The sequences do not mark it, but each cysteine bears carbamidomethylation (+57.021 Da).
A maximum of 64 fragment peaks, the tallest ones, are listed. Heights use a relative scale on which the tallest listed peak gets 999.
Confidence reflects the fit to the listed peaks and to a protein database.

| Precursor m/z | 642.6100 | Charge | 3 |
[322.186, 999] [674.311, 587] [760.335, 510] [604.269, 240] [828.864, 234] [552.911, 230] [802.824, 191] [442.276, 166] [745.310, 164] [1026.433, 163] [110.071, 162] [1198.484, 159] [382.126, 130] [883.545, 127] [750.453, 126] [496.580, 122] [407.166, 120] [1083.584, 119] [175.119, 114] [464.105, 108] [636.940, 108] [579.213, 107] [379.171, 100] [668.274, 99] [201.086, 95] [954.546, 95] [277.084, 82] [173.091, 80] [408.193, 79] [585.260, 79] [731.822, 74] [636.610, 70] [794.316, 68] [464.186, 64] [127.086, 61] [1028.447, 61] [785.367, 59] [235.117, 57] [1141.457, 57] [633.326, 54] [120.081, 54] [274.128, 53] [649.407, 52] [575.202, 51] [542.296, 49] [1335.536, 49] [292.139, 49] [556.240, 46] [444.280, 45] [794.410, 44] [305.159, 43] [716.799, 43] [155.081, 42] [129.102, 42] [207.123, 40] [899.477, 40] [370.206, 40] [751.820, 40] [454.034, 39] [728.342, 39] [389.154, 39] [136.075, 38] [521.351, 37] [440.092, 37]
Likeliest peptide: DGPHGDYRGGEGPGHDFR, probability 99%
Modified residues: none | Molecular formula: C81H112N28O28 | Calculated mass: 1924.8201 Da | Intensity explained: 71% | Taxon: Homo sapiens | Order not shown by the fragments: Y7-R8, G9-E11, P13-H15
Peak assignments: y2 322.186, y12 2+ 674.311, y14 2+ 760.335, y17 3+ 604.269, y15 2+ 828.864, y15 3+ 552.911, b16 2+ 802.824, b15 2+ 745.310, H immonium 110.071, b12 1198.484, b4 407.166, y1 175.119, prec-NH3 3+ 636.940, b6 579.213, a4 379.171, b14-NH3 2+ 668.274, y16 3+ 585.260, y13 2+ 731.822, prec-H2O 3+ 636.610, b16-NH3 2+ 794.316, b5 464.186, internal GP-CO 127.086, y10 1028.447, y7 785.367, internal PH 235.117, b11 1141.457, F immonium 120.081, b14-NH3 1335.536, internal GPH 292.139, y2-NH3 305.159, internal GP 155.081, internal PH-CO 207.123, y14-NH3 2+ 751.820, y6 728.342, b4-H2O 389.154, Y immonium 136.075

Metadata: Source organism: Homo sapiens. The sample: strain: HEK293; material: cells; extract: total proteome; method: SILAC labelling; fraction: 14. Protease used: trypsin. Fragmentation method: HCD.